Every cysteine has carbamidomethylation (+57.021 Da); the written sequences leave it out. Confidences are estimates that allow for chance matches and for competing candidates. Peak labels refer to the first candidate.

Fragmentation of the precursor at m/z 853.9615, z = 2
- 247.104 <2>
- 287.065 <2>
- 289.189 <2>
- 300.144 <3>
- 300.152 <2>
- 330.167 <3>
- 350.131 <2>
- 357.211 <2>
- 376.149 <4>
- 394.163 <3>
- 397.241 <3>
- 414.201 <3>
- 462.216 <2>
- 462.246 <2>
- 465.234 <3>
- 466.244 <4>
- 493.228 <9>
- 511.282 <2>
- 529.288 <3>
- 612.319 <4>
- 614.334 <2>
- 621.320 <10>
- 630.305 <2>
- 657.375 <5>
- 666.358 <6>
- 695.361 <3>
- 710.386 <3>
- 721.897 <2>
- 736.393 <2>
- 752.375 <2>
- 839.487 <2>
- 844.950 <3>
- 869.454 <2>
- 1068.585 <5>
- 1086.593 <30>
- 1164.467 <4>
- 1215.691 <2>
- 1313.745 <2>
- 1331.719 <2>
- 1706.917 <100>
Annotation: 1706.917 = precursor | 1086.593 = y(11) | 621.320 = b(5) | 493.228 = b(4) | 666.358 = b(12)(2+) | 657.375 = y(13)(2+) | 1068.585 = y(11)-H2O | 612.319 = internal-PALQAM | 376.149 = b(3)-H2O | 330.167 = internal-TEV | 844.950 = precursor-H2O(2+) | 394.163 = b(3) | 465.234 = a(4) | 357.211 = internal-EVK | 721.897 = y(14)(2+) | 736.393 = b(14)-H2O(2+) | 1313.745 = y(13) | 1331.719 = b(12) | 247.104 = b(2)-H2O | 289.189 = y(3)
Match: YTEVKPALQAMVSAAK
Est. probability: 90%
Runners-up: none in contention
Monoisotopic mass: 1705.9073 Da | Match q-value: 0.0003 | Precursor neutral mass: 1705.908 Da | Order not fixed by the main ion series: Y1-T2, P6-V12, A14-K16

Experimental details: Source organism: Nicotiana benthamiana. Experimental condition: material: leaf; treatment: TurboID-EYFP-p14 (bait); extract: streptavidin enrichment of biotinylated proteins; dose: 200 µM biotin; time: 40 h post-infiltration plus 6 h biotin; method: timsTOF Pro 2, DDA. enzyme=trypsin.